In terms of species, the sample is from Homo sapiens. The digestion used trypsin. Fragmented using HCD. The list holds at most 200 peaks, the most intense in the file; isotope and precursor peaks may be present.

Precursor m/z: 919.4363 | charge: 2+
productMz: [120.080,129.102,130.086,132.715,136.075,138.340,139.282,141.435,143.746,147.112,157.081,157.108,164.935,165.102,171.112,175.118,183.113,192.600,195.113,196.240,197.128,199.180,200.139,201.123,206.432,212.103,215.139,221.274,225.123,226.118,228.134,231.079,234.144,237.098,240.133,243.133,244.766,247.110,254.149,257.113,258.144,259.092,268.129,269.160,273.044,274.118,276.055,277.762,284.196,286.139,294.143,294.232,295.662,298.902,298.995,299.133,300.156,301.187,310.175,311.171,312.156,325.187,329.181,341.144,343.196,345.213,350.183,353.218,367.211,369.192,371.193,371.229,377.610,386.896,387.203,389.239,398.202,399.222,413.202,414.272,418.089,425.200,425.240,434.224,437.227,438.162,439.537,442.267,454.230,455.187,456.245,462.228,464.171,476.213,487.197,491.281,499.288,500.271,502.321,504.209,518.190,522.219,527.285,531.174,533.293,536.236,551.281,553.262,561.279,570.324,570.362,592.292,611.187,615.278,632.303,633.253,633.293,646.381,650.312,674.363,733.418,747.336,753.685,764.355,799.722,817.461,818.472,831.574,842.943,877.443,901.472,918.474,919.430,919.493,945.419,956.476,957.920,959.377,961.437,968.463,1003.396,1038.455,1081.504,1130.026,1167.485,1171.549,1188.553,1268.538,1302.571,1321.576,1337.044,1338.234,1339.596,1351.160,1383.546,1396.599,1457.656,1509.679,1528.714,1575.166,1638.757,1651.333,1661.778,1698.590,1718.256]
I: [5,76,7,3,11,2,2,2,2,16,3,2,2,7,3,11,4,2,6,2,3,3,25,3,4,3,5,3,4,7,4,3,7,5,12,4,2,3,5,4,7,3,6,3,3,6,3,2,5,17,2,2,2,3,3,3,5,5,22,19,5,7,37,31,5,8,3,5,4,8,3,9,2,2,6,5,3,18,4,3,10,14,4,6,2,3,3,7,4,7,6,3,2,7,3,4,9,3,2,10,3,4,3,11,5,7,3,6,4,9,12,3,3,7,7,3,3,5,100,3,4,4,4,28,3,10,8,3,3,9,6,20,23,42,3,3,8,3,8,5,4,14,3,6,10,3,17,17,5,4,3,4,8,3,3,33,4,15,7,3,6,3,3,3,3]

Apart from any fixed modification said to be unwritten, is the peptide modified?
Yes, specifically carbamidomethylation on C9 and deamidation on N11.

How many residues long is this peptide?
16 residues long.

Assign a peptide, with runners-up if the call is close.
AKELGATEC[Carbamidomethyl]IN[Deamidated]PQDYK 0.99

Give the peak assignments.
147.112 is y1+, 310.175 is y2+, 425.200 is y3+, 553.262 is y4+, 650.312 is y5+, 1038.455 is y8+, 1167.485 is y9+, 1268.538 is y10+, 1339.596 is y11+, 1396.599 is y12+, 1509.679 is y13+, 200.139 is b2+, 329.181 is b3+, 442.267 is b4+, 499.288 is b5+, 570.324 is b6+, 1188.553 is b11+, 1528.714 is b14+, 129.102 is y1-H2O+, 130.086 is y1-NH3+, 536.236 is y4-NH3+, 632.303 is y5-H2O+, 633.293 is y5-NH3+, 747.336 is y6-H2O+, 1321.576 is y11-H2O+, 183.113 is b2-NH3+, 311.171 is b3-H2O+, 312.156 is b3-NH3+, 425.240 is b4-NH3+, 301.187 is a3+, 414.272 is a4+, 919.430 is precursor++, 171.112 is internal LG, 215.139 is internal EL-CO, 225.123 is internal EL-H2O, 226.118 is internal PQ, 240.133 is internal KE-H2O, 243.133 is internal EL, 258.144 is internal KE, 300.156 is internal ELG, 341.144 is internal N[Deamidated]PQ, 343.196 is internal LGAT, 353.218 is internal KEL-H2O, 371.193 is internal ELGA, 371.229 is internal KEL, 454.230 is internal IN[Deamidated]PQ, 504.209 is internal TEC[Carbamidomethyl]I, 518.190 is internal EC[Carbamidomethyl]IN[Deamidated], 136.075 is immonium Y